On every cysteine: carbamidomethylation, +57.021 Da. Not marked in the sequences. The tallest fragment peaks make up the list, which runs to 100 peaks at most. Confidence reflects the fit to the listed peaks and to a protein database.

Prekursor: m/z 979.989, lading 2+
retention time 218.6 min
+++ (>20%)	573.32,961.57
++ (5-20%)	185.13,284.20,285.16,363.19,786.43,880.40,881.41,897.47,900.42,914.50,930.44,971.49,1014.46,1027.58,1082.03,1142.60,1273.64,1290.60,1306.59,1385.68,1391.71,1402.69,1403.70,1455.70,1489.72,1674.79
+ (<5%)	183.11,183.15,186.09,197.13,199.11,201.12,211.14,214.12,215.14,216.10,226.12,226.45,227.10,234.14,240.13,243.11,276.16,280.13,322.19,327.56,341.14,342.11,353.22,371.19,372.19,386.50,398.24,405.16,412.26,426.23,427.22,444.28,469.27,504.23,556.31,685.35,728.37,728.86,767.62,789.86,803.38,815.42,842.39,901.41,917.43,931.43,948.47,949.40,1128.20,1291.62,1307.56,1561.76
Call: AIVNASEMDIQNVPLSEK at M+1 - 90%
Modifications: none
Formula: C83H140N22O30S
Bonds covered: 13 of 17
Protein's organism: Homo sapiens
Measured neutral mass: 1957.963 Da (M+1 peak)
Residues the ladder does not order: A1-I2, N12-V13, P14-L15, E17-K18
Peaks accounted for: 183.11 (internal-LS-18), 185.13 (b2), 186.09 (internal-NA), 197.13 (internal-VP), 201.12 (internal-LS), 214.12 (internal-VN), 243.11 (internal-QN), 276.16 (y2), 284.20 (b3), 285.16 (internal-VNA), 363.19 (y3), 398.24 (b4), 469.27 (b5), 556.31 (b6), 573.32 (y5), 685.35 (b7), 786.43 (y7), 897.47 (y8-17), 914.50 (y8), 931.43 (b9), 1027.58 (y9), 1142.60 (y10), 1273.64 (y11), 1385.68 (b13), 1402.69 (y12), 1403.70 (y12 M+1), 1489.72 (y13), 1674.79 (y15)

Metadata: The material is from Homo sapiens. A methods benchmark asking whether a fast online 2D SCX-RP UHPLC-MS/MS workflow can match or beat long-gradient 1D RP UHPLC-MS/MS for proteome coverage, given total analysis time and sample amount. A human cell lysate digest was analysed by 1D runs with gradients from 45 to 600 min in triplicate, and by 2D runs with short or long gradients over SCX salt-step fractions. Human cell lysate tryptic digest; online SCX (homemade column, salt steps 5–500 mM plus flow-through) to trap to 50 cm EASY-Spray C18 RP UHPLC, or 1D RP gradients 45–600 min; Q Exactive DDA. Sample conditions: material: cell lysate tryptic digest; method: 1D RP UHPLC-MS/MS, 480 min gradient. Proteins were cut into peptides with trypsin. Fragmented by HCD.